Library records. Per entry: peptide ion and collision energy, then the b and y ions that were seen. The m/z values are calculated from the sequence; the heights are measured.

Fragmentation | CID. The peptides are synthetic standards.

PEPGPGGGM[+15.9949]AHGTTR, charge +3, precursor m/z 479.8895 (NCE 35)
• 227.103,"0.09" "b2"
• 529.246,"0.05" "y11^2"
• 557.757,"0.02" "y12^2"
• 606.283,"1.00" "y13^2"

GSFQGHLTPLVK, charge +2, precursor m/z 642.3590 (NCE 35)
• 246.181,"0.14" "y2"
• 292.129,"0.02" "b3"
• 359.265,"0.04" "y3"
• 404.258,"0.06" "y7^2"
• 414.704,"0.03" "b8^2"
• 420.188,"0.04" "b4"
• 432.769,"0.06" "y8^2"
• 456.318,"1.00" "y4"
• 463.230,"0.03" "b9^2"
• 477.209,"0.05" "b5"
• 496.798,"0.17" "y9^2"
• 519.772,"0.14" "b10^2"
• 557.366,"0.58" "y5"
• 569.306,"0.15" "b11^2"
• 570.332,"0.58" "y10^2"
• 614.268,"0.58" "b6"
• 670.450,"0.40" "y6"
• 727.352,"0.54" "b7"
• 807.509,"0.42" "y7"
• 828.400,"0.84" "b8"
• 864.530,"0.98" "y8"
• 925.453,"0.02" "b9"
• 992.589,"0.14" "y9"
• 1038.537,"0.39" "b10"
• 1137.605,"0.62" "b11"
• 1139.657,"0.02" "y10"

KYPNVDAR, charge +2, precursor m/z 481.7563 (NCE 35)
• 175.119,"0.03" "y1"
• 246.156,"0.85" "y2"
• 292.166,"0.22" "b2"
• 336.177,"0.08" "y6^2"
• 361.183,"0.02" "y3"
• 417.709,"0.32" "y7^2"
• 460.251,"0.03" "y4"
• 574.294,"0.03" "y5"
• 671.347,"1.00" "y6"
• 717.357,"0.81" "b6"
• 834.410,"0.27" "y7"

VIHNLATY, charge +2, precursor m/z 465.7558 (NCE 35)
• 182.081,"0.58" "y1"
• 213.160,"0.03" "b2"
• 283.129,"0.65" "y2"
• 350.219,"0.07" "b3"
• 354.166,"0.05" "y3"
• 375.219,"0.14" "b7^2"
• 416.222,"0.02" "y7^2"
• 577.346,"0.13" "b5"
• 581.293,"0.02" "y5"
• 648.383,"0.82" "b6"
• 718.352,"0.03" "y6"
• 749.430,"1.00" "b7"

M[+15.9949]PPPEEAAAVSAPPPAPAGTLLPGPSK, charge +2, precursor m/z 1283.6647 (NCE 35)
• 485.272,"0.06" "y5"
• 839.360,"0.01" "b8"
• 910.398,"0.03" "b9"
• 1009.466,"0.11" "b10"
• 1037.599,"0.05" "y11"
• 1096.498,"0.04" "b11"
• 1161.621,"0.18" "y25^2"
• 1167.535,"0.36" "b12"
• 1205.689,"0.02" "y13"
• 1264.588,"0.02" "b13"
• 1302.742,"0.05" "y14"
• 1399.794,"1.00" "y15"
• 1470.832,"0.07" "y16"
• 1529.730,"0.02" "b16"
• 1557.864,"0.17" "y17"
• 1656.932,"0.05" "y18"
• 1727.969,"0.02" "y19"
• 1799.006,"0.02" "y20"
• 1870.043,"0.01" "y21"

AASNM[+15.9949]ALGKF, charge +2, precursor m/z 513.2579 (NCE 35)
• 166.086,"0.24" "y1"
• 230.114,"0.04" "b3"
• 294.181,"0.21" "y2"
• 344.156,"0.02" "b4"
• 351.203,"1.00" "y3"
• 398.705,"0.12" "y7^2"
• 430.718,"0.79" "b9^2"
• 442.221,"0.70" "y8^2"
• 464.287,"0.26" "y4"
• 477.739,"0.14" "y9^2"
• 491.192,"0.25" "b5"
• 535.324,"0.16" "y5"
• 562.229,"0.19" "b6"
• 675.313,"0.83" "b7"
• 682.359,"0.10" "y6"
• 732.334,"0.34" "b8"
• 796.402,"0.12" "y7"
• 860.429,"0.46" "b9"
• 883.434,"0.44" "y8"

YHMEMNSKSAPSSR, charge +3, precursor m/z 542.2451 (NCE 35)
• 223.622,"0.02" "y4^2"
• 301.130,"0.29" "b2"
• 302.656,"0.04" "y6^2"
• 432.170,"0.05" "b3"
• 446.236,"0.16" "y4"
• 447.168,"0.03" "b7^2"
• 467.241,"0.01" "y9^2"
• 511.215,"0.02" "b8^2"
• 517.273,"0.06" "y5"
• 532.761,"0.19" "y10^2"
• 554.731,"0.02" "b9^2"
• 561.213,"0.02" "b4"
• 590.250,"0.02" "b10^2"
• 597.283,"0.11" "y11^2"
• 604.305,"0.21" "y6"
• 638.776,"0.01" "b11^2"
• 662.803,"1.00" "y12^2"
• 692.253,"0.02" "b5"
• 731.332,"0.04" "y13^2"
• 732.400,"0.02" "y7"
• 806.296,"0.03" "b6"
• 819.432,"0.01" "y8"
• 893.328,"0.04" "b7"

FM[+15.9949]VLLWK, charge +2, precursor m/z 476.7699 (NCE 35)
• 147.113,"0.03" "y1"
• 295.111,"0.27" "b2"
• 333.192,"0.17" "y2"
• 394.180,"0.16" "b3"
• 446.276,"0.16" "y3"
• 507.264,"0.07" "b4"
• 559.360,"0.28" "y4"
• 620.348,"0.08" "b5"
• 658.429,"1.00" "y5"
• 805.464,"0.10" "y6"
• 806.427,"0.12" "b6"

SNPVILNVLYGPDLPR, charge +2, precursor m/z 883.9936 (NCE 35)
• 272.172,"0.07" "y2"
• 385.256,"0.08" "y3"
• 398.203,"0.03" "b4"
• 511.287,"0.04" "b5"
• 597.336,"0.41" "y5"
• 624.372,"0.04" "b6"
• 654.357,"1.00" "y6"
• 738.414,"0.03" "b7"
• 783.456,"0.23" "y14^2"
• 817.420,"0.43" "y7"
• 837.483,"0.15" "b8"
• 930.504,"0.28" "y8"
• 950.567,"0.17" "b9"
• 1029.573,"0.07" "y9"
• 1113.630,"0.48" "b10"
• 1143.616,"0.15" "y10"
• 1170.652,"0.27" "b11"
• 1256.700,"0.14" "y11"
• 1267.704,"0.01" "b12"
• 1369.784,"0.05" "y12"
• 1382.731,"0.02" "b13"
• 1495.816,"0.21" "b14"

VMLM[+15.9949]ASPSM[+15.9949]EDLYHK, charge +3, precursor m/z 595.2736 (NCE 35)
• 231.116,"0.08" "b2"
• 284.172,"0.02" "y2"
• 344.200,"0.02" "b3"
• 447.235,"0.02" "y3"
• 476.216,"0.03" "y7^2"
• 491.236,"0.05" "b4"
• 519.732,"0.01" "y8^2"
• 560.319,"0.03" "y4"
• 562.273,"0.18" "b5"
• 568.258,"0.12" "y9^2"
• 611.774,"0.10" "y10^2"
• 647.293,"0.19" "y11^2"
• 649.305,"0.02" "b6"
• 675.346,"0.02" "y5"
• 720.810,"0.32" "y12^2"
• 746.358,"0.03" "b7"
• 777.352,"1.00" "y13^2"
• 804.389,"0.03" "y6"
• 819.354,"0.05" "b14^2"
• 842.873,"0.10" "y14^2"
• 1135.509,"0.01" "y9"

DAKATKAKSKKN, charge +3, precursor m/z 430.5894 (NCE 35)
• 133.061,"0.07" "y1"
• 187.071,"0.07" "b2"
• 244.129,"0.02" "b5^2"
• 261.156,"0.05" "y2"
• 302.692,"0.05" "y5^2"
• 315.166,"0.05" "b3"
• 338.211,"0.12" "y6^2"
• 343.695,"0.02" "b7^2"
• 389.251,"0.07" "y3"
• 402.259,"0.19" "y7^2"
• 407.743,"0.29" "b8^2"
• 451.259,"0.02" "b9^2"
• 452.782,"0.12" "y8^2"
• 476.283,"0.36" "y4"
• 487.251,"0.17" "b5"
• 488.301,"1.00" "y9^2"
• 515.306,"0.19" "b10^2"
• 552.348,"0.33" "y10^2"
• 579.354,"0.69" "b11^2"
• 587.867,"0.07" "y11^2"
• 604.378,"0.07" "y5"
• 615.346,"0.07" "b6"
• 675.415,"0.05" "y6"
• 686.383,"0.02" "b7"

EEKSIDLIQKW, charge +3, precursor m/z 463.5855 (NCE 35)
• 205.097,"0.15" "y1"
• 231.129,"0.17" "y3^2"
• 287.671,"0.71" "y4^2"
• 333.192,"0.21" "y2"
• 344.213,"0.62" "y5^2"
• 351.669,"0.04" "b6^2"
• 401.727,"0.15" "y6^2"
• 408.211,"0.12" "b7^2"
• 565.832,"0.06" "y9^2"
• 574.335,"1.00" "y4"
• 587.304,"0.02" "b5"
• 592.830,"0.06" "b10^2"
• 687.419,"0.15" "y5"
• 702.330,"0.10" "b6"
• 802.446,"0.04" "y6"
• 815.415,"0.13" "b7"

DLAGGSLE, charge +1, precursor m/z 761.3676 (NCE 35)
• 229.118,"0.01" "b2"
• 261.145,"0.05" "y2"
• 300.155,"0.03" "b3"
• 348.177,"0.02" "y3"
• 357.177,"0.02" "b4"
• 405.198,"0.04" "y4"
• 414.198,"0.05" "b5"
• 462.219,"0.20" "y5"
• 501.230,"0.20" "b6"
• 533.257,"0.34" "y6"
• 614.314,"1.00" "b7"
• 646.341,"0.17" "y7"